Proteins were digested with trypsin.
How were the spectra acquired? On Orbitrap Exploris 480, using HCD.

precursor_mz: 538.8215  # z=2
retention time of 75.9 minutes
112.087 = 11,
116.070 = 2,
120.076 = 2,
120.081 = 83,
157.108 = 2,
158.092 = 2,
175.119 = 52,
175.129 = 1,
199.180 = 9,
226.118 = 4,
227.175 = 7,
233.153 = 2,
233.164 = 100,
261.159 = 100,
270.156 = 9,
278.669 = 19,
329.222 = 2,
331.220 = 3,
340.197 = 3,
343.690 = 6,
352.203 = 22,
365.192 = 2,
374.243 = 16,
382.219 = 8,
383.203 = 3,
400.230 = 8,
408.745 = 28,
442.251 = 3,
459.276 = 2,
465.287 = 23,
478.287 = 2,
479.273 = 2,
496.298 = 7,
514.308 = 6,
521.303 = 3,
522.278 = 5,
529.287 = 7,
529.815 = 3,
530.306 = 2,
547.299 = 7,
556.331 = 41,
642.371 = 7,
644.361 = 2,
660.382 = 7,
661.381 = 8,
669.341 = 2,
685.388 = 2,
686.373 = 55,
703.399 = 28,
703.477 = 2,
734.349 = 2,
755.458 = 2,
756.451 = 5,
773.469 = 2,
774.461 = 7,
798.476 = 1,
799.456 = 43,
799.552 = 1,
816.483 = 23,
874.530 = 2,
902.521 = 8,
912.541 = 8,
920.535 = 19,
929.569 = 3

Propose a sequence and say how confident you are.
FLIFPQRR
Estimated probability: 99%

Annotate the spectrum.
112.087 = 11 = imm R-NH3,
116.070 = 2 = unknown,
120.076 = 2 = unknown,
120.081 = 83 = imm F,
157.108 = 2 = y1-H2O,
158.092 = 2 = y1-NH3,
175.119 = 52 = y1,
175.129 = 1 = unknown,
199.180 = 9 = int. LI-CO,
226.118 = 4 = int. PQ,
227.175 = 7 = int. LI,
233.153 = 2 = unknown,
233.164 = 100 = a2,
261.159 = 100 = b2,
270.156 = 9 = y4-NH3^2,
278.669 = 19 = y4^2,
329.222 = 2 = unknown,
331.220 = 3 = y2,
340.197 = 3 = unknown,
343.690 = 6 = y5-NH3^2,
352.203 = 22 = y5^2,
365.192 = 2 = unknown,
374.243 = 16 = b3,
382.219 = 8 = int. PQR,
383.203 = 3 = unknown,
400.230 = 8 = y6-NH3^2,
408.745 = 28 = y6^2,
442.251 = 3 = y3-NH3,
459.276 = 2 = y3,
465.287 = 23 = y7^2,
478.287 = 2 = unknown,
479.273 = 2 = unknown,
496.298 = 7 = unknown,
514.308 = 6 = unknown,
521.303 = 3 = unknown,
522.278 = 5 = unknown,
529.287 = 7 = int. FPQR,
529.815 = 3 = precursor-H2O^2,
530.306 = 2 = precursor-NH3^2,
547.299 = 7 = unknown,
556.331 = 41 = y4,
642.371 = 7 = unknown,
644.361 = 2 = unknown,
660.382 = 7 = unknown,
661.381 = 8 = unknown,
669.341 = 2 = unknown,
685.388 = 2 = unknown,
686.373 = 55 = y5-NH3,
703.399 = 28 = y5,
703.477 = 2 = unknown,
734.349 = 2 = unknown,
755.458 = 2 = unknown,
756.451 = 5 = unknown,
773.469 = 2 = unknown,
774.461 = 7 = unknown,
798.476 = 1 = unknown,
799.456 = 43 = y6-NH3,
799.552 = 1 = unknown,
816.483 = 23 = y6,
874.530 = 2 = a7,
902.521 = 8 = b7,
912.541 = 8 = y7-NH3,
920.535 = 19 = unknown,
929.569 = 3 = y7

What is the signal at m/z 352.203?
m/z 352.203: y5^2, the last 5 residues (FPQRR), charge 2+.